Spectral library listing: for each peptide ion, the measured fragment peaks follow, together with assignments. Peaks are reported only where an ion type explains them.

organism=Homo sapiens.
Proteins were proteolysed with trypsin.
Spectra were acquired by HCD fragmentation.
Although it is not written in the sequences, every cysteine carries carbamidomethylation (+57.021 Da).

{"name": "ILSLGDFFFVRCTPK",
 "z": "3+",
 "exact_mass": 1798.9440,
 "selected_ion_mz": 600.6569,
 "peakList": [[129.103, 12, "y1-H2O"], [130.087, 3, "y1-NH3"], [147.113, 5, "y1"], [173.128, 28, "int(LS-CO)"], [199.181, 66, "a2"], [201.124, 16, "int(LS)"], [226.155, 8, "y2-H2O"], [227.175, 22, "b2"], [244.166, 30, "y2"], [286.142, 2, "int(LGD)"], [296.197, 15, "b3-H2O"], [314.207, 8, "b3"], [320.123, 4, "int(GDF)"], [373.171, 4, "int(SLGD)"], [658.822, 3, "y10 2+"], [661.347, 12, "y5"], [687.337, 33, "y11 2+"], [743.884, 20, "y12 2+"], [760.420, 10, "y6"], [778.394, 10, "y13-H2O 2+"], [787.396, 100, "y13 2+"], [834.928, 4, "y14-H2O 2+"], [843.935, 18, "y14 2+"], [890.451, 4, "y7-NH3"], [907.479, 27, "y7"], [1054.555, 26, "y8"], [1201.621, 11, "y9"], [1373.671, 14, "y11"], [1374.665, 15, "y11 isotope"]]}
Match confidence: 0.99

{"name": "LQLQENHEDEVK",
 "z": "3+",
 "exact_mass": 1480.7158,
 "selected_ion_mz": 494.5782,
 "peakList": [[110.071, 8, "immonium H"], [129.102, 25, "y1-H2O"], [130.086, 17, "y1-NH3"], [147.112, 64, "y1"], [225.123, 63, "b2-NH3"], [242.150, 88, "b2"], [246.181, 61, "y2"], [555.740, 60, "y9-NH3 2+"], [612.281, 26, "y10-NH3 2+"], [620.792, 100, "y10 2+"], [870.393, 20, "y7"], [981.416, 25, "y8-H2O"], [999.435, 61, "y8"]]}
Match confidence: 0.99

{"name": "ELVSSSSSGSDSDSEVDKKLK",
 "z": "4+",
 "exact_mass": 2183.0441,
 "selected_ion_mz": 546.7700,
 "peakList": [[102.056, 19, "a1"], [129.103, 100, "y1-H2O"], [130.087, 18, "y1-NH3"], [147.113, 23, "y1"], [215.139, 18, "a2"], [225.123, 6, "b2-H2O"], [243.133, 8, "b2"], [260.197, 7, "y2"], [324.193, 7, "b3-H2O"], [388.292, 4, "y3"], [411.224, 5, "b4-H2O"], [516.387, 8, "y4"], [574.812, 9, "y10 2+"], [631.414, 7, "y5"], [632.329, 5, "y11 2+"], [675.845, 5, "y12 2+"], [704.349, 7, "y13 2+"], [730.487, 5, "y6"], [946.554, 5, "y8"]]}
Match confidence: 0.99